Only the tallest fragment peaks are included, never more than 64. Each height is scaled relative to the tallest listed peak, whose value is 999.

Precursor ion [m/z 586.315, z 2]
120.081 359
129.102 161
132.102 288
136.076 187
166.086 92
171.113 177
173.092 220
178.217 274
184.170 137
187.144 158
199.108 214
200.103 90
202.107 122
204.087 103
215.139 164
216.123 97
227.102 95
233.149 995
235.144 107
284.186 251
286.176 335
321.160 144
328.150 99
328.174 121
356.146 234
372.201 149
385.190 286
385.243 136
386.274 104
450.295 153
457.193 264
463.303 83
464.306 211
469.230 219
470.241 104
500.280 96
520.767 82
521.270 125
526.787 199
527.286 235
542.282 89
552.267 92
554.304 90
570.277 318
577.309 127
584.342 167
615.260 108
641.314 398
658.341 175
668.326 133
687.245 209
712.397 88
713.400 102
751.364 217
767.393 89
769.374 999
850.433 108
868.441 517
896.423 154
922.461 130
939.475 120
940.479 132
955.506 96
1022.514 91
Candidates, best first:
#1 TPEEIAQVATI: firm, 98%
Modifications: none; Formula: C51H86N12O19; Theoretical neutral mass: 1170.6132 Da; Backbone bonds with an ion: 9 of 10; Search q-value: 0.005; Species: Homo sapiens; Observed mass: 1170.615 Da
Peak assignments:
120.081 359 ?
129.102 161 ?
132.102 288 y1
136.076 187 ?
166.086 92 ?
171.113 177 a2
173.092 220 int. AT
178.217 274 ?
184.170 137 ?
187.144 158 ?
199.108 214 b2
200.103 90 int. AQ
202.107 122 ?
204.087 103 ?
215.139 164 y2-H2O
216.123 97 ?
227.102 95 int. PE
233.149 995 y2
235.144 107 ?
284.186 251 ?
286.176 335 y3-H2O
321.160 144 ?
328.150 99 b3
328.174 121 ?
356.146 234 int. PEE
372.201 149 ?
385.190 286 ?
385.243 136 y4-H2O
386.274 104 ?
450.295 153 ?
457.193 264 b4
463.303 83 ?
464.306 211 ?
469.230 219 int. PEEI
470.241 104 ?
500.280 96 ?
520.767 82 ?
521.270 125 ?
526.787 199 ?
527.286 235 ?
542.282 89 a5
552.267 92 b5-H2O
554.304 90 ?
570.277 318 b5
577.309 127 precursor-H2O(2+)
584.342 167 y6-H2O
615.260 108 ?
641.314 398 b6
658.341 175 ?
668.326 133 int. PEEIAQ
687.245 209 ?
712.397 88 ?
713.400 102 ?
751.364 217 b7-H2O
767.393 89 ?
769.374 999 b7
850.433 108 b8-H2O
868.441 517 b8
896.423 154 ?
922.461 130 ?
939.475 120 b9
940.479 132 b9 isotope
955.506 96 y9-H2O
1022.514 91 b10-H2O

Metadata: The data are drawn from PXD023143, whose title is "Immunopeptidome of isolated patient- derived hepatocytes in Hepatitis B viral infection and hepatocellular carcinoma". The biological material was derived from Homo sapiens. Experimental condition: extract: HLA-I bound peptides (immunoprecipitation). A protease was not used on the sample before the peptides were measured. Data were collected with HCD fragmentation on Orbitrap Fusion Lumos.